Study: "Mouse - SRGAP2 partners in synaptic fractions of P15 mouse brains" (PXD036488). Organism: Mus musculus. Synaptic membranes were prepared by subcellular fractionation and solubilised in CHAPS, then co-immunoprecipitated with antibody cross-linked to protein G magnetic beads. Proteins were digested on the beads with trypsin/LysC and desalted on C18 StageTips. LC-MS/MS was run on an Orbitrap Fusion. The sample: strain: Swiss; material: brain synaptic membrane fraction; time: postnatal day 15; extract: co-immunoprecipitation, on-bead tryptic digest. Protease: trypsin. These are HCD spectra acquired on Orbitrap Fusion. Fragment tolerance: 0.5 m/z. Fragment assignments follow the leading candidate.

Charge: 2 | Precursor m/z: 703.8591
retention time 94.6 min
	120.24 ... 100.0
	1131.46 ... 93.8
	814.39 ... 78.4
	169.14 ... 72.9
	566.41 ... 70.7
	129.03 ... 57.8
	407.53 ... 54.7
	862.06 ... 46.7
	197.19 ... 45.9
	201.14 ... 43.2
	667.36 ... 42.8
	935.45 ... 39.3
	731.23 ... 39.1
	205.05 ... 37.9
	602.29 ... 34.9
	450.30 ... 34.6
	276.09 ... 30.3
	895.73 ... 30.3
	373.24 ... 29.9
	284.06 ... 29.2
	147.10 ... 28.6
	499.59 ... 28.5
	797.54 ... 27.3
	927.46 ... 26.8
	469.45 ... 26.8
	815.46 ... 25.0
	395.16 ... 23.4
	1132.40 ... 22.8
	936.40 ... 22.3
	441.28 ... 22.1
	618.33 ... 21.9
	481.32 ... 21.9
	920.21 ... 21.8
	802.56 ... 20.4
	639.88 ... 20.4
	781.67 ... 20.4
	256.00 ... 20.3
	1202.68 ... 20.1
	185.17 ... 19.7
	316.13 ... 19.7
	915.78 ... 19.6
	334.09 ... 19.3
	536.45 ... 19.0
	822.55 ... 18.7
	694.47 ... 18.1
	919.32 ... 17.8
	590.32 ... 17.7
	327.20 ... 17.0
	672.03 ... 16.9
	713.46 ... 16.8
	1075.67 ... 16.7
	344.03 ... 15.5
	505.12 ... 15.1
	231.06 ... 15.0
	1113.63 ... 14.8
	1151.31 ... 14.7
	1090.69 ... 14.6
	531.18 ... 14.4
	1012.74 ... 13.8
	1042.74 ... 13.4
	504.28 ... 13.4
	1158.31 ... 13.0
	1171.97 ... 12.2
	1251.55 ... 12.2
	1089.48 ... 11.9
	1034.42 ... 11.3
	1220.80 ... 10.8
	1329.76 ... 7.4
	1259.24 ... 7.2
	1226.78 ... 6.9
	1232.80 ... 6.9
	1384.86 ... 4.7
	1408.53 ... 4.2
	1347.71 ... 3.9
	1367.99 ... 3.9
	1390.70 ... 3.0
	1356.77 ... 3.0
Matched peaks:
* 205.05 = y2 +AD
* 602.29 = y5 +HFI
* 935.45 = y8 +SFV
* 1034.42 = y9 +V
* 1131.46 = y10 +P
* 566.41 = y10++
* 639.88 = y11++ +F
* 129.03 = b2 +GA
* 276.09 = b3 +F
* 373.24 = b4 +P
* 1089.48 = b10
* 1202.68 = b11 +I
* 120.24 = immonium F
* 936.40 = y8 isotope
* 1132.40 = y10 isotope
Rank 1: GAFPVSFVHFIAD
Certainty: highly likely, 90%
Not ruled out: QFPVWNYVPEK - less likely, 5%
The fragments do not clearly separate these candidates.
Elemental formula: C69H95N15O17
Backbone bonds with an ion: 7 of 12
Order not shown by the fragments: G1-A2, S6-V8, H9-F10, A12-D13